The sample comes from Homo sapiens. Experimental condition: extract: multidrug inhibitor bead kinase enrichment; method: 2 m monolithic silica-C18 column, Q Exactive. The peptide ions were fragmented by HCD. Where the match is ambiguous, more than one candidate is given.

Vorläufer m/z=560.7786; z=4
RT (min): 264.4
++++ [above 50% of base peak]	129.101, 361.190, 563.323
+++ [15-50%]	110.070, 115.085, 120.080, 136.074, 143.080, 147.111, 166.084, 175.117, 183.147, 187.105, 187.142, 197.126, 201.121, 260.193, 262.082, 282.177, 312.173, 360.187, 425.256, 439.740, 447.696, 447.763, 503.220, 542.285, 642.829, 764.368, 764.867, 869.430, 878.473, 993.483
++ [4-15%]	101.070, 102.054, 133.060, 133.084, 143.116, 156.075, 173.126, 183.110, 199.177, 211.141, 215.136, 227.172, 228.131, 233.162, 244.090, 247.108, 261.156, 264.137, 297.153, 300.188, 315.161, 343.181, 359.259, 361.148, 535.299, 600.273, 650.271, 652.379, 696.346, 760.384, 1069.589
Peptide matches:
1) AAVM[Oxidation]NPINEYKDPENILHR (99%)
Formula: C97H154N28O31S
Theoretical neutral mass: 2239.1056 Da
Intensity explained: 33%
Cleavages seen: 10 of 18
Source protein: Conserved oligomeric Golgi complex subunit 6 (COG6, Q9Y2V7)
Residues: 629-647
Protein's organism: Homo sapiens
Precursor neutral mass: 2239.085 Da
Order taken from the database: V3-N5, N8-E9, Y10-D12, P13-E14, N15-I16
What each peak is: imm E (102.05); imm H (110.07); a(2) (115.09); imm Y (136.07); b(2) (143.08); y(1) (175.12); y(4)-NH3²⁺ (261.16); y(2) (312.17); int VM[Oxidation]N (361.15); y(3) (425.26); y(7)²⁺ (439.74); b(5) (503.22); b(6) (600.27); y(10)²⁺ (642.83); y(5) (652.38); y(12)²⁺ (764.37); y(12)²⁺ iso1 (764.87); y(14)²⁺ (869.43); y(7) (878.47)